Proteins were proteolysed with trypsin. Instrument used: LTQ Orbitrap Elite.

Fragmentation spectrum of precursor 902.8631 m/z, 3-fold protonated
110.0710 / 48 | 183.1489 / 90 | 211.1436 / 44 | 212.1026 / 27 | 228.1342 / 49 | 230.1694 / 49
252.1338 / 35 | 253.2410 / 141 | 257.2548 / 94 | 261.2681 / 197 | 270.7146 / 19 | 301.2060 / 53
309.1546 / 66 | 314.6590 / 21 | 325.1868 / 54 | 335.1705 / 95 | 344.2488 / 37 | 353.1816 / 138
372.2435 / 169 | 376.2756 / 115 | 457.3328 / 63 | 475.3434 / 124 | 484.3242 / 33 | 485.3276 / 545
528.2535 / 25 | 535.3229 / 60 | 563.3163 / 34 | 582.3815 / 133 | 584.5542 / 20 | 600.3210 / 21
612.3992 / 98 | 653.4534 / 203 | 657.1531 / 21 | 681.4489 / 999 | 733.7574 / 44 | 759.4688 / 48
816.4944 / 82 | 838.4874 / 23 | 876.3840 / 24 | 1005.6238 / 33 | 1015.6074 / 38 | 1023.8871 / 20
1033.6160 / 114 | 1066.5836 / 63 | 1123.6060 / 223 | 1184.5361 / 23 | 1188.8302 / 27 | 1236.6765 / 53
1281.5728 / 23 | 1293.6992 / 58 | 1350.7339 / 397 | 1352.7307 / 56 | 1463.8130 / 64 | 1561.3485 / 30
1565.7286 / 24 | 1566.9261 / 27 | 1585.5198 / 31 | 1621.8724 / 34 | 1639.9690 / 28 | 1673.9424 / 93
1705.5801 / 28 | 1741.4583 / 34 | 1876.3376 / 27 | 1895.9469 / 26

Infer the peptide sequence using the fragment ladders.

With m/z 902.8631 and charge 3+, the precursor has a neutral mass of 2705.567 Da.

y series, C-terminal end first, starting from the mass of water plus a proton (19.018):
y1 376.2756: +357.2578 = K(+229.16)
y2 475.3434: +99.0678 = V
y3 612.3992: +137.0558 = H
y4 759.4688: +147.0696 = F
y5 816.4944: +57.0256 = G
y7 1066.5836: +250.0892 = perhaps S + Y (order unknown)
y8 1123.6060: +57.0224 = G
y9 1236.6765: +113.0705 = L/I
y10 1293.6992: +57.0227 = G
y11 1350.7339: +57.0347 = G
y12 1463.8130: +113.0791 = L/I
y14 1673.9424: +210.1294 = perhaps L/I + P (order unknown)
Beyond the last y ion, up to the whole peptide (MH+): 1032.63 = a gap that this step does not resolve

The b ions, taken from the N-terminus, build up from a proton (1.007):
b1 301.2060: +300.1987 = A with the terminal +229.16
b2 372.2435: +71.0375 = A
b3 485.3276: +113.0841 = L/I
b4 582.3815: +97.0539 = P
b5 681.4489: +99.0674 = V
b? 1033.6160: +352.1671 = a gap that this step does not resolve

These singly charged ions give only part of the sequence: [TMT6plex]-AALPV[gap 352.1671][gap 210.1294]LGGLG[gap 250.0892]GFHVK[TMT6plex]. Read L as L or I.

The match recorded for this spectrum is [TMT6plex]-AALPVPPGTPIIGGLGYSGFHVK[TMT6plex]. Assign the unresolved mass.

352.1671: PPGT, 352.175 by calculation
210.1294: PI, 210.137 by calculation
250.0892: YS, 250.095 by calculation
The whole peptide comes to 2705.567 Da, against 2705.567 measured.

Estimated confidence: 99%
Labelled peaks: Imm-H = 110.0710 | LP-CO internal = 183.1489 | LP internal = 211.1436 | IGG internal = 228.1342 | whole tag = 230.1694 | PPG internal = 252.1338 | b(1) = 301.2060 | a(2) = 344.2488 | PPGT internal = 353.1816 | b(2) = 372.2435 | y(1) = 376.2756 | a(3) = 457.3328 | y(2) = 475.3434 | b(3) = 485.3276 | PPGTPI internal = 563.3163 | b(4) = 582.3815 | y(3) = 612.3992 | a(5) = 653.4534 | b(5) = 681.4489 | y(4) = 759.4688 | y(5) = 816.4944 | a(9) = 1005.6238 | b(9)-H2O = 1015.6074 | b(9) = 1033.6160 | y(7) = 1066.5836 | y(8) = 1123.6060 | y(9) = 1236.6765 | y(10) = 1293.6992 | y(11) = 1350.7339 | y(12) = 1463.8130 | y(14) = 1673.9424